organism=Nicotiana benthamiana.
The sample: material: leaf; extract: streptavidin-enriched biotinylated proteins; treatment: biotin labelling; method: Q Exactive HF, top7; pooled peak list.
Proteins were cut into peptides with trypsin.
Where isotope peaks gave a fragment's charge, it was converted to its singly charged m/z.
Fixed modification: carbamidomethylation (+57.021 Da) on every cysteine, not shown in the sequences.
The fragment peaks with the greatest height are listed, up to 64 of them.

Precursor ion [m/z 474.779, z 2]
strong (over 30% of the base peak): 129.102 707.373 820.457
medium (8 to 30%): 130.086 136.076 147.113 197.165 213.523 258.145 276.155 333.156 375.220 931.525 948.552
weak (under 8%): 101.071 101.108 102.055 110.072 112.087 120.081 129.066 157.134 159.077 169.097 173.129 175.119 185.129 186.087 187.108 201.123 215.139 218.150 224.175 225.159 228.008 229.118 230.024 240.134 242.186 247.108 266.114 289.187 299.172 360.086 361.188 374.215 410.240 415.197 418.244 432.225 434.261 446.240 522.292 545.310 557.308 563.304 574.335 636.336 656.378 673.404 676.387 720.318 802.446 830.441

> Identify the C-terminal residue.
Lysine (K)

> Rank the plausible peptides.
KLANFVEK
P(correct): 0.99
Close rivals: -

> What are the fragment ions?
147.113,y1+
276.155,y2+
375.220,y3+
522.292,y4+
636.336,y5+
707.373,y6+
820.457,y7+
242.186,b2+
574.335,b5+
673.404,b6+
802.446,b7+
129.102,y1-H2O+
130.086,y1-NH3+
258.145,y2-H2O+
224.175,b2-H2O+
225.159,b2-NH3+
410.240,b4-NH3+
557.308,b5-NH3+
656.378,b6-NH3+
101.108,a1+
948.552,precursor+
157.134,int(LA-CO)
185.129,int(LA)
186.087,int(AN)
201.123,int(VE-CO)
229.118,int(VE)
299.172,int(LAN)
333.156,int(ANF)
361.188,int(NFV)
432.225,int(ANFV)
446.240,int(LANF)
102.055,E immonium
120.081,F immonium

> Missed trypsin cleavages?
The peptide has 1, after K1.

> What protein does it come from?
6-phosphofructo-2-kinase/fructose-2, 6-bisphosphatase-like (LOC104231387, A0A1U7X715, Nicotiana sylvestris), residues 588 to 595; the same sequence is also encoded elsewhere (other genes: 2).